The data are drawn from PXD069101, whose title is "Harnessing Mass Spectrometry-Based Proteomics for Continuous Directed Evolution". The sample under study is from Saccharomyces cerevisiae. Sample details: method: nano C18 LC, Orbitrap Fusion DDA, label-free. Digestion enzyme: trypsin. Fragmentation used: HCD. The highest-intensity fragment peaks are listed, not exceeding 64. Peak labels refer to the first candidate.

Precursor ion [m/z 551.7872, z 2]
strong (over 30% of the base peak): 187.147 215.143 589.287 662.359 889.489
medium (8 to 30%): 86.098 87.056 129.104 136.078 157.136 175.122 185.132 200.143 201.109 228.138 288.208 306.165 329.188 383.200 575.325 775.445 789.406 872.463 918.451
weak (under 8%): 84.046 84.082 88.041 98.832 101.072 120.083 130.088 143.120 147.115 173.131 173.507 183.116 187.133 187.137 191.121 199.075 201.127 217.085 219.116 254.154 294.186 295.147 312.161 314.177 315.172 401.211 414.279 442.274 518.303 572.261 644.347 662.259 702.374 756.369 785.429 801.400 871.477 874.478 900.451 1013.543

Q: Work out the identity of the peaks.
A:
ion	m/z
imm(E-H2O)	84.046
imm(L/I)	86.098
imm(D)	88.041
a2+	157.136
y1+	175.122
b2+	185.132
y5++	295.147
y2+	306.165
b3+	314.177
b4-H2O+	383.200
b4+	401.211
y5-NH3+	572.261
y5+	589.287
y6+	702.374
y7+	789.406
y8+	918.451

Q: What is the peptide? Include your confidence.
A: ALESIPADMR (confidence 99%)

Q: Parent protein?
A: Pyridoxal 5'-phosphate synthase subunit SNZ1 (SNZ1, Q03148), residues 43 to 52.